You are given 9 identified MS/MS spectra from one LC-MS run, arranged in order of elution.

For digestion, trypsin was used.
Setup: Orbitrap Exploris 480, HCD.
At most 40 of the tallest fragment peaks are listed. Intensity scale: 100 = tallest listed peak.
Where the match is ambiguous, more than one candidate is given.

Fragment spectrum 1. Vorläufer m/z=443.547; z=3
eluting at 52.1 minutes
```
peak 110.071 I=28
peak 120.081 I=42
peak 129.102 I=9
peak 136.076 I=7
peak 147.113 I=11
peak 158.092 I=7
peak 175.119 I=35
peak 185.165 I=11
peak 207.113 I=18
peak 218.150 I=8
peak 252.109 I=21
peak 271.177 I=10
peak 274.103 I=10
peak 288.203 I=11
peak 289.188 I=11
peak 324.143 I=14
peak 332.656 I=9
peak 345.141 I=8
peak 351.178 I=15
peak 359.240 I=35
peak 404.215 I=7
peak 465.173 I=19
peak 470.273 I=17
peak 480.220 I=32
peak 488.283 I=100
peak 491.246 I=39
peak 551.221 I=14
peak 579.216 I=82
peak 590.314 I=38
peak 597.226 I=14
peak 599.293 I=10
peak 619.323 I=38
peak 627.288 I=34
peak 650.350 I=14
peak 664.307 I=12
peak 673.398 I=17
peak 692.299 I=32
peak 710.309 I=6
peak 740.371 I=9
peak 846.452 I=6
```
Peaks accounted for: 175.119 (y1), 288.203 (y2), 359.240 (y3), 488.283 (y4), 619.323 (y5), 846.452 (y7), 597.226 (b5), 710.309 (b6), 158.092 (y1-NH3), 271.177 (y2-NH3), 470.273 (y4-H2O), 465.173 (b4-H2O), 579.216 (b5-H2O), 692.299 (b6-H2O), 110.071 (imm(H))
Top candidate: ESEHNIMEALR - 99%
Calculated monoisotopic mass: 1327.6190 Da; Neutral mass: 1327.619 Da
Apparently also in the isolation window: HNVEFLVSDAAK [z=3] - 147.113 (y1), 218.150 (y2), 252.109 (b2), 289.188 (y3), 351.178 (b3), 404.215 (y4), 480.220 (b4), 491.246 (y5), 590.314 (y6), 627.288 (b5), 740.371 (b6)

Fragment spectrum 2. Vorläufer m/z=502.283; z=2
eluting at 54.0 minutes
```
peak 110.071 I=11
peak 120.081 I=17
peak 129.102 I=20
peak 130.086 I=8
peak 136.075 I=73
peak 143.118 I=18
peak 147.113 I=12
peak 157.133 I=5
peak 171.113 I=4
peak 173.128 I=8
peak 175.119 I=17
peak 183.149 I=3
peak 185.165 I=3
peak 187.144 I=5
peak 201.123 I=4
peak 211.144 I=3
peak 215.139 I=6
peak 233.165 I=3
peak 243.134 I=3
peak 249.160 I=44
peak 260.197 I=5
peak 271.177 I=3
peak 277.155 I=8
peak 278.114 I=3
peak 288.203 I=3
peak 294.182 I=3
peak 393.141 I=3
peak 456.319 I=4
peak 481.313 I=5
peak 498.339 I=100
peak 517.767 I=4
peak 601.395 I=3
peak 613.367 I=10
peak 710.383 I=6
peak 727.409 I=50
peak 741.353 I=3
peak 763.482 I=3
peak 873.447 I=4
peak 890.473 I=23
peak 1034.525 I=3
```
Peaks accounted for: 175.119 (y1), 288.203 (y2), 498.339 (y4), 613.367 (y5), 727.409 (y6), 890.473 (y7), 277.155 (b2), 271.177 (y2-NH3), 481.313 (y4-NH3), 710.383 (y6-NH3), 873.447 (y7-NH3), 249.160 (a2), 183.149 (int. PI-CO), 211.144 (int. PI), 278.114 (int. YN), 393.141 (int. YND), 136.075 (imm(Y))
Top candidate: LYNDPILR - 99%
Calculated monoisotopic mass: 1002.5498 Da; Neutral mass: 1002.551 Da

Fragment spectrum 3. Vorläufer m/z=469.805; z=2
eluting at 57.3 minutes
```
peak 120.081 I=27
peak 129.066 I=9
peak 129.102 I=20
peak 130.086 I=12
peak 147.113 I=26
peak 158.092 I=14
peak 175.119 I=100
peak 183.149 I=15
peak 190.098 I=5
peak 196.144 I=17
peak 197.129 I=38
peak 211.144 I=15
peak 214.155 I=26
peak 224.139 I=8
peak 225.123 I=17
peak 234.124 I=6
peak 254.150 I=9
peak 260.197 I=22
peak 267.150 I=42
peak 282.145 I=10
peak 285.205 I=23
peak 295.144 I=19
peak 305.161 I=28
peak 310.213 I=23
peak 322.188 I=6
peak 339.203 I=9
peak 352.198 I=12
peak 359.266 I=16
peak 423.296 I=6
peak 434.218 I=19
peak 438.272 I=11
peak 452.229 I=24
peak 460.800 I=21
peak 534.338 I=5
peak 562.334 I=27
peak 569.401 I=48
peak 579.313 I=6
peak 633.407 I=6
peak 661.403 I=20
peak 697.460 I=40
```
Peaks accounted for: 147.113 (y1), 260.197 (y2), 359.266 (y3), 569.401 (y5), 285.205 (y5 2+), 697.460 (y7), 129.102 (y1-H2O), 130.086 (y1-NH3), 224.139 (b2-H2O), 225.123 (b2-NH3), 282.145 (b3-NH3), 352.198 (b4-H2O), 562.334 (b6-H2O), 661.403 (b7-H2O), 214.155 (a2), 460.800 (prec-H2O 2+), 129.066 (int. GA), 183.149 (int. PI-CO), 211.144 (int. PI), 310.213 (int. PIV), 339.203 (int. LGAP), 423.296 (int. PIVL)
Top candidate: QLGAPIVLK - 99%
Calculated monoisotopic mass: 937.5961 Da; Neutral mass: 937.595 Da

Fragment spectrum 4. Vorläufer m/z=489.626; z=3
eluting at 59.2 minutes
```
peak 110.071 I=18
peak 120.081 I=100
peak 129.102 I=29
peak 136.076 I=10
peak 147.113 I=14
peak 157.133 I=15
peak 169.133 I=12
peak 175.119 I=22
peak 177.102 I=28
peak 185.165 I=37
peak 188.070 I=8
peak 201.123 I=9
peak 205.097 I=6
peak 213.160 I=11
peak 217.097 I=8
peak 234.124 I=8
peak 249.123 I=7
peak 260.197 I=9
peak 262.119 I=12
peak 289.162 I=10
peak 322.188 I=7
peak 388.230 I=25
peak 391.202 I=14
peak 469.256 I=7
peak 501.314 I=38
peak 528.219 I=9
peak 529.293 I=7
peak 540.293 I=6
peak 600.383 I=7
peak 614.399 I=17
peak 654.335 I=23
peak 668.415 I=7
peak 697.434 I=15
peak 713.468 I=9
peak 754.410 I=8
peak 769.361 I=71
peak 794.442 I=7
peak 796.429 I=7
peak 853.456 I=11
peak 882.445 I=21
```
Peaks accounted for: 175.119 (y1), 388.230 (y3), 501.314 (y4), 614.399 (y5), 713.468 (y6), 668.415 (y11 2+), 529.293 (b4), 754.410 (b6)
Top candidate: MQRLPQVLINVR - 99%
Calculated monoisotopic mass: 1465.8551 Da; Neutral mass: 1465.856 Da

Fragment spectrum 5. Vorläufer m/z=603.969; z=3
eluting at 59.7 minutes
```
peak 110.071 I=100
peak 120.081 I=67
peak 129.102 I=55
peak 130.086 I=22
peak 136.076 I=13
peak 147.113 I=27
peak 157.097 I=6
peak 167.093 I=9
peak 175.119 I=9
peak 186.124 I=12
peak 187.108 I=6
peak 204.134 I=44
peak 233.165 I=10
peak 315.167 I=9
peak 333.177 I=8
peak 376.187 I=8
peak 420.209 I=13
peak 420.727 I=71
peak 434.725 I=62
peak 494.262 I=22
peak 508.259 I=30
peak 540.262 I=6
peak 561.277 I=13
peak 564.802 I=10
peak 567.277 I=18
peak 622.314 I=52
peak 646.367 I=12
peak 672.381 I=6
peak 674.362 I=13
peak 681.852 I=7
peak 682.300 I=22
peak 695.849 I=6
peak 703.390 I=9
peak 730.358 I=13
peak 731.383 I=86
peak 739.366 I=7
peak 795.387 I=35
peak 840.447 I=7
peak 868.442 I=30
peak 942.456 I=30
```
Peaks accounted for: 147.113 (y1), 204.134 (y2), 333.177 (y3), 167.093 (y3 2+), 420.209 (y4), 567.277 (y5), 682.300 (y6), 795.387 (y7), 942.456 (y8), 540.262 (y9 2+), 561.277 (b4), 674.362 (b5), 731.383 (b6), 868.442 (b7), 434.725 (b7 2+), 508.259 (b8 2+), 564.802 (b9 2+), 622.314 (b10 2+), 695.849 (b11 2+), 739.366 (b12 2+), 129.102 (y1-H2O), 130.086 (y1-NH3), 186.124 (y2-H2O), 187.108 (y2-NH3), 315.167 (y3-H2O), 730.358 (b12-H2O 2+), 646.367 (a5), 703.390 (a6), 840.447 (a7), 376.187 (int. FLD), 110.071 (imm(H)), 120.081 (imm(F))
Top candidate: FREQLGHFLDFSEGK - 99%
Calculated monoisotopic mass: 1808.8846 Da; Neutral mass: 1808.885 Da

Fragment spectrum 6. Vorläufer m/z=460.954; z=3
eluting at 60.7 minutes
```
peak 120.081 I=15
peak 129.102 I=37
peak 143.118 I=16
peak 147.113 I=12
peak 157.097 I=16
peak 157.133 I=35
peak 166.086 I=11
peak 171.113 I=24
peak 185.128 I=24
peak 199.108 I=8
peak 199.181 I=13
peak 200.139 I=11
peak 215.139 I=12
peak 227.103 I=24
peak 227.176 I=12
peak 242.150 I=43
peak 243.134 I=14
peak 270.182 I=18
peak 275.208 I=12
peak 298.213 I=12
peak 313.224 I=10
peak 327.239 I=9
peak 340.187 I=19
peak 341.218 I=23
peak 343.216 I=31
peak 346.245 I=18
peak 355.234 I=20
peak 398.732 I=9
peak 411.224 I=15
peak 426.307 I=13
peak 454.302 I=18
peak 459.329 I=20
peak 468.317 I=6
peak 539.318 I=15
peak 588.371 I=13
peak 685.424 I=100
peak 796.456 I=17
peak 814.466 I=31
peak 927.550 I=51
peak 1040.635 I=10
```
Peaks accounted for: 147.113 (y1), 275.208 (y2), 346.245 (y3), 459.329 (y4), 588.371 (y5), 685.424 (y6), 343.216 (y6 2+), 814.466 (y7), 927.550 (y8), 1040.635 (y9), 157.097 (b2), 270.182 (b3), 341.218 (b4), 454.302 (b5), 796.456 (y7-H2O), 398.732 (y7-H2O 2+), 129.102 (a2), 313.224 (a4), 426.307 (a5), 143.118 (int. GL-CO), 157.133 (int. LA-CO), 171.113 (int. GL), 185.128 (int. LA), 199.108 (int. EP-CO), 199.181 (int. IL-CO), 200.139 (int. AK), 215.139 (int. LE-CO), 227.103 (int. EP), 227.176 (int. IL), 242.150 (int. GLA), 243.134 (int. LE), 298.213 (int. LAI), 340.187 (int. LEP), 355.234 (int. GLAI), 411.224 (int. PEIA), 539.318 (int. PEIAK)
Top candidate: VGLAILEPEIAKK - 99%
Calculated monoisotopic mass: 1379.8388 Da; Neutral mass: 1379.840 Da

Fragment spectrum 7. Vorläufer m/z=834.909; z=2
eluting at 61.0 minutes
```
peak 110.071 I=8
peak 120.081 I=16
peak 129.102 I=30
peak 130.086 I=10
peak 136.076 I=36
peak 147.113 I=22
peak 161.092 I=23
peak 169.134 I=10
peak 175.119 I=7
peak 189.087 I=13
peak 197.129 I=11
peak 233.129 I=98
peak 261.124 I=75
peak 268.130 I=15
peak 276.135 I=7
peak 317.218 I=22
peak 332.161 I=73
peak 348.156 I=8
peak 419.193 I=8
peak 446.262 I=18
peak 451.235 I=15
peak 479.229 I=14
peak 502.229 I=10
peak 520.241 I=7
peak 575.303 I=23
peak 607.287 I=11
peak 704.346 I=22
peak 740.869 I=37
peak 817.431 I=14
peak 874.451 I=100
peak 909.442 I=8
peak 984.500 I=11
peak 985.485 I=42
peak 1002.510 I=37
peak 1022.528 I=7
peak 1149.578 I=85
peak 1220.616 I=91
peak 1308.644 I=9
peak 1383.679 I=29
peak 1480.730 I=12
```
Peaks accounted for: 147.113 (y1), 317.218 (y3), 446.262 (y4), 575.303 (y5), 704.346 (y6), 817.431 (y7), 874.451 (y8), 1002.510 (y9), 1149.578 (y10), 1220.616 (y11), 1383.679 (y12), 1480.730 (y13), 740.869 (y13 2+), 189.087 (b2), 520.241 (b5), 129.102 (y1-H2O), 130.086 (y1-NH3), 984.500 (y9-H2O), 985.485 (y9-NH3), 268.130 (b3-H2O), 502.229 (b5-H2O), 161.092 (a2), 233.129 (int. PY-CO), 261.124 (int. PY), 276.135 (int. FQ), 332.161 (int. PYA), 348.156 (int. SPY), 419.193 (int. SPYA), 479.229 (int. PYAF), 607.287 (int. PYAFQ), 120.081 (imm(F)), 136.076 (imm(Y))
Top candidate: TSPYAFQGLEEEGLK - 99%
Calculated monoisotopic mass: 1667.8043 Da; Neutral mass: 1667.803 Da

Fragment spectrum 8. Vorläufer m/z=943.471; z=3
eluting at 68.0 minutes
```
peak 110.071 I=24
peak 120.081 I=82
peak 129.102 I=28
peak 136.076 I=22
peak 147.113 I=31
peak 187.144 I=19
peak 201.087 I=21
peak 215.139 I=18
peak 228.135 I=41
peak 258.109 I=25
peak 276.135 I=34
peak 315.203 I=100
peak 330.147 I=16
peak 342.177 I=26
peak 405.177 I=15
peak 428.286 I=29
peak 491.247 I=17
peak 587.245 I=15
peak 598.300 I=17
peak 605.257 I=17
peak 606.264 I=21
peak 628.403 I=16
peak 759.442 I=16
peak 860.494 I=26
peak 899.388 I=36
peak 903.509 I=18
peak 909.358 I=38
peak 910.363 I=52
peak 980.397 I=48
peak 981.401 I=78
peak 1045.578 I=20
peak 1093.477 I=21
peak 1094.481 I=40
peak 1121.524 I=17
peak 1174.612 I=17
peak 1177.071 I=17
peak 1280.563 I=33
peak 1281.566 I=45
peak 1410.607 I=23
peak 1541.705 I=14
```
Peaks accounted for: 147.113 (y1), 315.203 (y3), 428.286 (y4), 628.403 (y6), 759.442 (y7), 860.494 (y8), 1045.578 (y10), 1174.612 (y11), 228.135 (b2), 342.177 (b3), 1541.705 (b14), 129.102 (y1-H2O), 405.177 (int. ATMT), 598.300 (int. PTHYV), 110.071 (imm(H)), 136.076 (imm(Y))
Top candidate: LNNMGIPTHYVDADIENATMTVLPAK - 90%
Calculated monoisotopic mass: 2827.3885 Da; Neutral mass: 2827.391 Da
Apparently also in the isolation window: EAFQEWIAGMDDADASK [z=2] - 201.087 (b2), 491.247 (y5), 605.257 (b5), 909.358 (y9), 980.397 (y10), 1093.477 (y11)

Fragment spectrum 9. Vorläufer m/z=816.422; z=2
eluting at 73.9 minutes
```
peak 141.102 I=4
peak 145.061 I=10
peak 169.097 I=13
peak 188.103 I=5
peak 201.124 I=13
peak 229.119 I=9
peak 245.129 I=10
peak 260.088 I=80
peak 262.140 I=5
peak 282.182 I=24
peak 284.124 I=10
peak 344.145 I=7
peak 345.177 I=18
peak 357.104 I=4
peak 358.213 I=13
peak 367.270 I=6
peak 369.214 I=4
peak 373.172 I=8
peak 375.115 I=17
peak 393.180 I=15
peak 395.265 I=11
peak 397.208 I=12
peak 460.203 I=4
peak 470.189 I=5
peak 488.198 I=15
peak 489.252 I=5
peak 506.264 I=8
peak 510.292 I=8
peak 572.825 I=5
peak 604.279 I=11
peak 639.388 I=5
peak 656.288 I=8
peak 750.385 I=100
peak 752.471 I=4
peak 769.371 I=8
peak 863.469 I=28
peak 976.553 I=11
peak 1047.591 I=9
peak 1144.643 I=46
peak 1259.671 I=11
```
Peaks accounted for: 262.140 (y2), 393.180 (y3), 506.264 (y4), 750.385 (y6), 863.469 (y7), 976.553 (y8), 1047.591 (y9), 1144.643 (y10), 572.825 (y10 2+), 1259.671 (y11), 145.061 (b2), 260.088 (b3), 373.172 (b4), 488.198 (b5), 656.288 (b7), 769.371 (b8), 470.189 (b5-H2O), 345.177 (a4), 460.203 (a5), 141.102 (int. PA-CO), 169.097 (int. PA), 201.124 (int. DI-CO), 229.119 (int. DI), 245.129 (int. PF), 282.182 (int. PAI), 284.124 (int. DPA), 344.145 (int. DID), 358.213 (int. IPF), 395.265 (int. PAII), 397.208 (int. IDPA), 489.252 (int. PFIM), 604.279 (int. PFIMD), 639.388 (int. PAIIPF)
Top candidate: SGDIDPAIIPFIMDK - 99%
Calculated monoisotopic mass: 1630.8276 Da; Neutral mass: 1630.829 Da